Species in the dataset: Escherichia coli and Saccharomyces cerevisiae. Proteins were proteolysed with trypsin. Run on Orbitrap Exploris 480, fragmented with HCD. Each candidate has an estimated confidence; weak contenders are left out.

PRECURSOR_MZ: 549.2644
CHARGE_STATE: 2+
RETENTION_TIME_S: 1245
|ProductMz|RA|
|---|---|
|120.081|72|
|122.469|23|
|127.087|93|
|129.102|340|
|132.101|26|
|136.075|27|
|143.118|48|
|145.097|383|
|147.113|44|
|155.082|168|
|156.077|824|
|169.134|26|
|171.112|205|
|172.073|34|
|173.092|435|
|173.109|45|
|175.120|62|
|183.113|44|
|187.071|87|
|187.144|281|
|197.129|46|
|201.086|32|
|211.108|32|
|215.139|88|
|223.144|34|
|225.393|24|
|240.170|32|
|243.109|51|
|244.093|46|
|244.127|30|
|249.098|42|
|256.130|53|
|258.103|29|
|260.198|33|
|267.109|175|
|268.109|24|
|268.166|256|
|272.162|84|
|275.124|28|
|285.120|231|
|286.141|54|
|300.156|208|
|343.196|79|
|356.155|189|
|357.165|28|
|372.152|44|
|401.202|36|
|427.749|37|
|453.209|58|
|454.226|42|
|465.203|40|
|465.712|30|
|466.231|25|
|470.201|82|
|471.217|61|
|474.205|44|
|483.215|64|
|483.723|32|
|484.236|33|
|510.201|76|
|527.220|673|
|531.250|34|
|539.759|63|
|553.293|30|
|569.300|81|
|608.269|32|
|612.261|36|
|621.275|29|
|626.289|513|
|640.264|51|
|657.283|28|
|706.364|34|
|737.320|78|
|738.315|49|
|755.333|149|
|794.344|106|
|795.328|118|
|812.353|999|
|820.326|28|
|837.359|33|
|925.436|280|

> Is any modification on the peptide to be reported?
No, there is none to report.

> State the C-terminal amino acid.
Histidine (H)

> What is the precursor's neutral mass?
Take the m/z, subtract 1.00728, multiply what remains by 2, and you get 1096.514 Da.

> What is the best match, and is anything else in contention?
ATLGEVGNAEH (very strong)

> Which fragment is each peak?
812.35: y8, 156.08: y1, 527.22: y5, 626.29: y6, 173.09: b2, 145.10: a2, 187.14: internal TL-CO, 925.44: y9, 268.17: b3-H2O, 285.12: y2, 300.16: internal LGE, 171.11: internal LG, 356.16: y3, 267.11: y2-H2O, 155.08: b2-H2O, 755.33: y7, 795.33: y8-NH3, 794.34: y8-H2O, 215.14: internal TL, 187.07: internal GE, 272.16: internal TLG, 470.20: y4, 343.20: b4, 737.32: y7-H2O, 286.14: internal GEV, 243.11: internal GNA, 143.12: internal LG-CO, 197.13: internal TL-H2O, 372.15: internal GNAE, 454.23: b5-H2O, 401.20: internal TLGE, 172.07: internal GN, 201.09: internal AE, 553.29: b6-H2O

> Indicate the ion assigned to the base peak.
Ion: y8. m/z: 812.353. Corresponds to the last 8 residues (GEVGNAEH), charge 1+.

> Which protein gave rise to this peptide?
Large ribosomal subunit protein uL2 (rplB, P60424, Escherichia coli), residues 190 to 200.

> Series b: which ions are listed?
b2 and b4.